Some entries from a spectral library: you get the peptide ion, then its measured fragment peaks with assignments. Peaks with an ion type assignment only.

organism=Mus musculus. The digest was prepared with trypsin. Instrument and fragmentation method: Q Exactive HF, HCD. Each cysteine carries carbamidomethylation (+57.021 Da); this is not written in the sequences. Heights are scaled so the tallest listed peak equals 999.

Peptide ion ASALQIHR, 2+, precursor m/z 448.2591
<peaks>
131.081; I=316 <a2+>
141.066; I=282 <b2-H2O+>
159.076; I=379 <b2+>
175.118; I=702 <y1+>
212.103; I=767 <b3-H2O+>
230.113; I=317 <b3+>
312.177; I=353 <y2+>
333.704; I=321 <y5++>
425.260; I=600 <y3+>
553.319; I=999 <y4+>
737.438; I=468 <y6+>
</peaks>
ID confidence: very high, 99%

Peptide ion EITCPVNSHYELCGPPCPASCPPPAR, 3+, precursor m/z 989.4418
<peaks>
127.086; I=106 <internal GP-CO>
133.043; I=240 <immonium C(cam)>
155.081; I=109 <internal GP>
175.118; I=164 <y1+>
197.128; I=143 <internal PV>
215.138; I=673 <a2+>
225.123; I=107 <b2-H2O+>
243.133; I=258 <b2+>
262.085; I=207 <internal TC>
269.160; I=192 <y5++>
326.170; I=243 <b3-H2O+>
344.178; I=103 <b3+>
355.141; I=124 <internal PPC>
412.165; I=91 <internal CGPP>
440.260; I=217 <y4+>
476.736; I=177 <y9++>
486.200; I=93 <b4-H2O+>
537.313; I=872 <y5+>
653.804; I=957 <y12++>
682.315; I=176 <y13++>
697.342; I=174 <y6+>
784.375; I=215 <y7+>
952.465; I=999 <y9+>
1112.500; I=118 <y10+>
1209.548; I=528 <y11+>
1232.057; I=206 <y22++>
1306.604; I=177 <y12+>
1523.647; I=93 <y14+>
1660.705; I=94 <b14+>
</peaks>
ID confidence: very high, 99%